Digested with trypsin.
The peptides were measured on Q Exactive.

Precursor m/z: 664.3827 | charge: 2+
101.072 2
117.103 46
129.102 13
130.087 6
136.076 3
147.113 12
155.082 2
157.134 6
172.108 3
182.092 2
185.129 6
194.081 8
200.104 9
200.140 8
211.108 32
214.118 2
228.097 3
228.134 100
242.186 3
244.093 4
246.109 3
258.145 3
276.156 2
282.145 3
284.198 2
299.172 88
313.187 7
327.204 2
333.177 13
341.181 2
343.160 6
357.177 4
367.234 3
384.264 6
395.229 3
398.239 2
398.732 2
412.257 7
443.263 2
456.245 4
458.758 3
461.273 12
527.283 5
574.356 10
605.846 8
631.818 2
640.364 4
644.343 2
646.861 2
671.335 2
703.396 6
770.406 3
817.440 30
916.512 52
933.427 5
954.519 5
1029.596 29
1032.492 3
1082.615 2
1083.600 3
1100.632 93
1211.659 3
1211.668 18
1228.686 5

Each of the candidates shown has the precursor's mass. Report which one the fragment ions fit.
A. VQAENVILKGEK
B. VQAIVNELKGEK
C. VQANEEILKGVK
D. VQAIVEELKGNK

(B)
b and y ions matched in the spectrum: 10 for A, 15 for B, 6 for C and 11 for D.

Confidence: 99%
Ions assigned:
- 101.072: imm(Q)
- 129.102: y_1-H2O
- 130.087: y_1-NH3
- 147.113: y_1
- 157.134: int AI-CO
- 172.108: int QA-CO
- 185.129: int AI
- 200.104: int QA
- 200.140: a_2
- 211.108: b_2-NH3
- 214.118: int VN
- 228.134: b_2
- 242.186: int LK
- 244.093: int NE
- 258.145: y_2-H2O
- 276.156: y_2
- 282.145: b_3-NH3
- 284.198: int AIV
- 299.172: b_3
- 313.187: int QAI
- 327.204: int IVN
- 333.177: y_3
- 343.160: int VNE
- 357.177: int NEL
- 395.229: b_4-NH3
- 398.239: int AIVN
- 412.257: b_4
- 443.263: y_4-H2O
- 456.245: int IVNE
- 458.758: y_8²⁺
- 461.273: y_4
- 574.356: y_5
- 605.846: y_11-H2O²⁺
- 703.396: y_6
- 817.440: y_7
- 916.512: y_8
- 1029.596: y_9
- 1082.615: y_10-H2O
- 1083.600: y_10-NH3
- 1100.632: y_10
- 1211.659: y_11-NH3
- 1228.686: y_11